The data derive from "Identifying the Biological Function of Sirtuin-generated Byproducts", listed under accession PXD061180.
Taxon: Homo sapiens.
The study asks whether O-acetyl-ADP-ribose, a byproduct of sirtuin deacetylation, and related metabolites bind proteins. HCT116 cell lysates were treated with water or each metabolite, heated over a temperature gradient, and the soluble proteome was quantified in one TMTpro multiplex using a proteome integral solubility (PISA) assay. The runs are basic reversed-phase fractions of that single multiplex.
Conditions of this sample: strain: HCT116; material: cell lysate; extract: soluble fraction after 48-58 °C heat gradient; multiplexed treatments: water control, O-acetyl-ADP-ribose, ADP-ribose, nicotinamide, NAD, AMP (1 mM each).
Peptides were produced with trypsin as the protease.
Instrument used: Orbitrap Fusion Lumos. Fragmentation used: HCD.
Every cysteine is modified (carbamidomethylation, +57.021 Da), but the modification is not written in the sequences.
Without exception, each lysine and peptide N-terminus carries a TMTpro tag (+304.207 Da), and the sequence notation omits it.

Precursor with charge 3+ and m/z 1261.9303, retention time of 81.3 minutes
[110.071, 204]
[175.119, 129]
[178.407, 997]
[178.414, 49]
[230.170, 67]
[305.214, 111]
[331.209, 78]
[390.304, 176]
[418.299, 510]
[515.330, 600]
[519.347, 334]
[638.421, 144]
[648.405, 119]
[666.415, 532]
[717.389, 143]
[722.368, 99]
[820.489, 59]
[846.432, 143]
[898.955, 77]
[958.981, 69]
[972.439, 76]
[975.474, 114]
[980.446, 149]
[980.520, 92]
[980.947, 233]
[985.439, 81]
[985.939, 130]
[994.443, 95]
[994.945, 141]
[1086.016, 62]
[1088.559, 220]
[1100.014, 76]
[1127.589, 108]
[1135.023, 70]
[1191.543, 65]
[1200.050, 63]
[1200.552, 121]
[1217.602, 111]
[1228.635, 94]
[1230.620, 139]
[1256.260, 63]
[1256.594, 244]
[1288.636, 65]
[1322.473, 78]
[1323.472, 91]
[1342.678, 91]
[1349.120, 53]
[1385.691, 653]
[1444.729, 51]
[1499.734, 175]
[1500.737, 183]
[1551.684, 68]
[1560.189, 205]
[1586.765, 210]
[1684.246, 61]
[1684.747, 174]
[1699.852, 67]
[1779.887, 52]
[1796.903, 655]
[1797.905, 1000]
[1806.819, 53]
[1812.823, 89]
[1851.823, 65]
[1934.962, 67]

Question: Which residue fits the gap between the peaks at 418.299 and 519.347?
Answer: Peak-to-peak difference 101.048; matches threonine (T), residue mass 101.048.

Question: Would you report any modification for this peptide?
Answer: No, nothing to report.

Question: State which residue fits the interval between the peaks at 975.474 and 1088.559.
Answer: The spacing comes out at 113.085. That corresponds to leucine or isoleucine (L/I), residue mass 113.084.

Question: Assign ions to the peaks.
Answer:
y1 175.12
y3 331.21
y5 515.33
y7 717.39
y8 846.43
y9 975.47
y10 1088.56
y11 1217.60
y12 1288.64
y13 1385.69
y14 1499.73
y15 1586.77
y16 1699.85
y17 1796.90
y17++ 898.96
b1 418.30
b2 519.35
b3 666.42
b5 820.49
b6 980.52
b7 1127.59
b8 1228.64
b9 1342.68
b14++ 994.44
b18++ 1200.05
y17-NH3 1779.89
b3-H2O 648.41
b14-H2O++ 985.44
b18-NH3++ 1191.54
a1 390.30
a3 638.42
precursor-NH3+++ 1256.26
Imm-H 110.07
intact tag 305.21
b14-H2O++ 13C 985.94
b14++ 13C 994.95
b18++ 13C 1200.55
precursor-NH3+++ 13C 1256.59
y14 13C 1500.74
y17 13C 1797.91

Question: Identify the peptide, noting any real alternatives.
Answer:
#1 ITFPGCFTNTCCSHPLSNPAELEESDALGVR [near certain, 99%]

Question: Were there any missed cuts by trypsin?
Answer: The peptide contains none.

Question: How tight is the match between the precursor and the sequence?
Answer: The computed m/z is 1261.9294; the error is therefore +0.7 ppm.